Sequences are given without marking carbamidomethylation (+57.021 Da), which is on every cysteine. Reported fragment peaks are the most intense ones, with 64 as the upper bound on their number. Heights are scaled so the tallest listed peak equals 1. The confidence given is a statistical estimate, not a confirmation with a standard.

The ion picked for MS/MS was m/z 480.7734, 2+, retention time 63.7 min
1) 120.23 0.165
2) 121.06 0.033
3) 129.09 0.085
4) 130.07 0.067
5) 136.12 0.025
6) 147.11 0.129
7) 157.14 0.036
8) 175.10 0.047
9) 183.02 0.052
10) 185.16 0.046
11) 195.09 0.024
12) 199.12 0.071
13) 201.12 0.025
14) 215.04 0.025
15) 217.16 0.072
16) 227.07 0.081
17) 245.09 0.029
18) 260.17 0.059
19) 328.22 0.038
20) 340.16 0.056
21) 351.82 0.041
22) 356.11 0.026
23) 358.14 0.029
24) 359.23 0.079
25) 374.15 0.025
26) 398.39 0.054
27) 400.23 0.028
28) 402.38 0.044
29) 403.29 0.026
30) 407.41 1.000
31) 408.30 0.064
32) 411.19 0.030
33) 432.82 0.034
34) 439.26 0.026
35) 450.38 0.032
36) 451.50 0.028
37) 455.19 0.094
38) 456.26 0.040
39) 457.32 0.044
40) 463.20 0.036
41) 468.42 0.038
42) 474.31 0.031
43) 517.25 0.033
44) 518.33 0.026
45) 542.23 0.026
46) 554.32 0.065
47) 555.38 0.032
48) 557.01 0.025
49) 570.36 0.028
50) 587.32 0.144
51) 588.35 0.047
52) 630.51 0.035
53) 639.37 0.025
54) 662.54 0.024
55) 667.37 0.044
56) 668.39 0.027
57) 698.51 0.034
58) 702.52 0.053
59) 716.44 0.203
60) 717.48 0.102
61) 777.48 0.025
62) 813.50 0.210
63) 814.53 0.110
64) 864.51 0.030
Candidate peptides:
#1 FPELDVLK 99%
Modifications: none; Elemental formula: C46H73N9O13; Monoisotopic mass: 959.5328 Da; Precursor mass error: -0.6 ppm; Bonds covered: 7 of 7; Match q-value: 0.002; Measured neutral mass: 959.532 Da; Order not fixed by the main ion series: none
Ions assigned: 129.09 = y1-H2O, 147.11 = y1, 217.16 = a2, 227.07 = b2-H2O, 245.09 = b2, 260.17 = y2, 356.11 = b3-H2O, 359.23 = y3, 374.15 = b3, 407.41 = y7^2, 474.31 = y4, 570.36 = y5-NH3, 587.32 = y5, 588.35 = y5 M+1, 716.44 = y6, 717.48 = y6 M+1, 813.50 = y7

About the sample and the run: Proteins were subjected to digestion with trypsin. Instrument used: Orbitrap Fusion. Fragmentation used: HCD. The fragment scans are low resolution (about ±0.5 m/z).